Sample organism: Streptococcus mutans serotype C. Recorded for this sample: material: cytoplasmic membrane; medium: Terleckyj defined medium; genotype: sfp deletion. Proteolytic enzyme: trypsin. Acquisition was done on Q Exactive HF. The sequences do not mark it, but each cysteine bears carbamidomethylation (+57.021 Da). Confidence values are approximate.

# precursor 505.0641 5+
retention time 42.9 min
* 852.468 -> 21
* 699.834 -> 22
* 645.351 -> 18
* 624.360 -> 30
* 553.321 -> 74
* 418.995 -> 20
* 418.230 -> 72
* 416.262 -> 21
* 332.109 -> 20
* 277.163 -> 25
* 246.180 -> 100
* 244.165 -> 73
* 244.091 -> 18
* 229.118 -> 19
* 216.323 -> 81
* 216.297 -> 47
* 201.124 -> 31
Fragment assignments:
y3 +QIR: 416.262
y4 +H: 553.321
y4^2+: 277.163
y5 +A: 624.360
y7 +DL: 852.468
internal-SED: 332.109
Rank 1: KHENNQVKLNFTSEDLAHQIR (confidence 60%)
Observed mass: 2520.284 Da